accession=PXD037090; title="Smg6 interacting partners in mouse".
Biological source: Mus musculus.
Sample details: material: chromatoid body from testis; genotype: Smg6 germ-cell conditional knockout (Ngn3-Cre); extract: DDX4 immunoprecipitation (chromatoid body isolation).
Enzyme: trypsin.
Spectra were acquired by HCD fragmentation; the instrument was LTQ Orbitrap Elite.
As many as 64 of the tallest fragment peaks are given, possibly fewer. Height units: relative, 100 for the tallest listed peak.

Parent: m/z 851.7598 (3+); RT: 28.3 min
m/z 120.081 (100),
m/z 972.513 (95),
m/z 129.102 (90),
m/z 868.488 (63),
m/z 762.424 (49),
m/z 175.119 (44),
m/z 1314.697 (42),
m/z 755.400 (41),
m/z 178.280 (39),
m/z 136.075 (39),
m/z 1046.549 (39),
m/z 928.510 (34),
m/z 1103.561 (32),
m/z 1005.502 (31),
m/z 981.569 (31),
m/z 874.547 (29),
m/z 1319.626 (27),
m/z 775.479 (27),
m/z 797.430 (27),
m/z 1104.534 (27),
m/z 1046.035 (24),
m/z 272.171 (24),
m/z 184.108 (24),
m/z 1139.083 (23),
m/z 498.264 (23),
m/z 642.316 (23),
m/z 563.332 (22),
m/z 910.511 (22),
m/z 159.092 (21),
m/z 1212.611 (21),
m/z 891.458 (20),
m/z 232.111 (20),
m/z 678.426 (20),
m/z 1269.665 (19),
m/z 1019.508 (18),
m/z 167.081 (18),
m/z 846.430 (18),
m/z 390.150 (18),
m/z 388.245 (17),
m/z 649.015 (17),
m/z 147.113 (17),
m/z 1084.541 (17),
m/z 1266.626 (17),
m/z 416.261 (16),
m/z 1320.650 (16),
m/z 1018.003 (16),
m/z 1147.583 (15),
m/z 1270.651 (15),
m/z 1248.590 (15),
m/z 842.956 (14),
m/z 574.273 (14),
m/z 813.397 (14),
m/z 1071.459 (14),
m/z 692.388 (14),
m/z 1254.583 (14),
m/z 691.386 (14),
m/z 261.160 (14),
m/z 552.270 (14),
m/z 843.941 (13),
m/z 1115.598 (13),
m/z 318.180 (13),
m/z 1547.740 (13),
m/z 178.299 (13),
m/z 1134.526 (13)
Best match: QMFLATWKDIANENEAQFQIR (99%)
Elemental formula: C114H173N31O34S
Theoretical neutral mass: 2552.2482 Da
Mass error: +3.7 ppm
Intensity explained: 27%
Bond coverage: 11 of 20
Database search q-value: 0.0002
From protein: AP-1 complex subunit beta-1 (Ap1b1, O35643)
Protein positions: 841-861
Taxon: Mus musculus
Precursor neutral mass: 2552.258 Da
Residues the ladder does not order: Q1-M2, F3-K8, D9-I10, N12-E13, Q19-I20
Peaks accounted for:
m/z 120.081 (100) (immonium F),
m/z 972.513 (95) (unknown),
m/z 129.102 (90) (unknown),
m/z 868.488 (63) (unknown),
m/z 762.424 (49) (y6),
m/z 175.119 (44) (y1),
m/z 1314.697 (42) (unknown),
m/z 755.400 (41) (unknown),
m/z 178.280 (39) (unknown),
m/z 136.075 (39) (unknown),
m/z 1046.549 (39) (unknown),
m/z 928.510 (34) (unknown),
m/z 1103.561 (32) (unknown),
m/z 1005.502 (31) (y8),
m/z 981.569 (31) (unknown),
m/z 874.547 (29) (unknown),
m/z 1319.626 (27) (y11),
m/z 775.479 (27) (unknown),
m/z 797.430 (27) (unknown),
m/z 1104.534 (27) (unknown),
m/z 1046.035 (24) (unknown),
m/z 272.171 (24) (unknown),
m/z 184.108 (24) (unknown),
m/z 1139.083 (23) (unknown),
m/z 498.264 (23) (unknown),
m/z 642.316 (23) (unknown),
m/z 563.332 (22) (y4),
m/z 910.511 (22) (unknown),
m/z 159.092 (21) (immonium W),
m/z 1212.611 (21) (unknown),
m/z 891.458 (20) (y7),
m/z 232.111 (20) (a2),
m/z 678.426 (20) (unknown),
m/z 1269.665 (19) (unknown),
m/z 1019.508 (18) (unknown),
m/z 167.081 (18) (unknown),
m/z 846.430 (18) (unknown),
m/z 390.150 (18) (b3-NH3),
m/z 388.245 (17) (unknown),
m/z 649.015 (17) (unknown),
m/z 147.113 (17) (unknown),
m/z 1084.541 (17) (unknown),
m/z 1266.626 (17) (unknown),
m/z 416.261 (16) (y3),
m/z 1320.650 (16) (unknown),
m/z 1018.003 (16) (unknown),
m/z 1147.583 (15) (y19(2+)),
m/z 1270.651 (15) (unknown),
m/z 1248.590 (15) (y10),
m/z 842.956 (14) (unknown),
m/z 574.273 (14) (b5-NH3),
m/z 813.397 (14) (unknown),
m/z 1071.459 (14) (unknown),
m/z 692.388 (14) (unknown),
m/z 1254.583 (14) (unknown),
m/z 691.386 (14) (y5),
m/z 261.160 (14) (unknown),
m/z 552.270 (14) (b9-H2O(2+)),
m/z 843.941 (13) (unknown),
m/z 1115.598 (13) (unknown),
m/z 318.180 (13) (unknown),
m/z 1547.740 (13) (y13),
m/z 178.299 (13) (unknown),
m/z 1134.526 (13) (unknown)